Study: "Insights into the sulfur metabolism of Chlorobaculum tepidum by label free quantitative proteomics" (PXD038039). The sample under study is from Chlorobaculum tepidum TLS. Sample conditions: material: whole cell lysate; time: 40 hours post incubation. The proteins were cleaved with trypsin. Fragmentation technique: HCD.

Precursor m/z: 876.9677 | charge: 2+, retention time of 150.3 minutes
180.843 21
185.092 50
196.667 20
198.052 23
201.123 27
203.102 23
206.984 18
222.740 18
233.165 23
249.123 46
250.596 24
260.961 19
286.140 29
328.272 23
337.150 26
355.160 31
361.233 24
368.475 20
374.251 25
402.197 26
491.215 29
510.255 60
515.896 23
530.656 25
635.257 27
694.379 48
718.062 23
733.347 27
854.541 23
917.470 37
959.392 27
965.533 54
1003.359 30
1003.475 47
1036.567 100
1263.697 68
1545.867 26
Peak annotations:
ion	m/z
b2-H2O	185.092
b2	203.102
b3-H2O	286.140
internal TSVN	402.197
y4	510.255
y6	694.379
y9	965.533
y10	1036.567
y12	1263.697
Best candidate: TTTSVNIAASIAISEFK, 90%
Elemental formula: C77H129N19O27; Calculated monoisotopic mass: 1751.9305 Da; Share of listed intensity explained: 38%; Cleavages seen: 6 of 16; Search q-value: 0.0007; Protein match: ATPase, ParA family (CT1852, Q8KBD6); Residues: 17-33; Organism: Chlorobaculum tepidum; Order taken from the database: T3-V5, N6-I7, A9-I11, A12-I13, S14-K17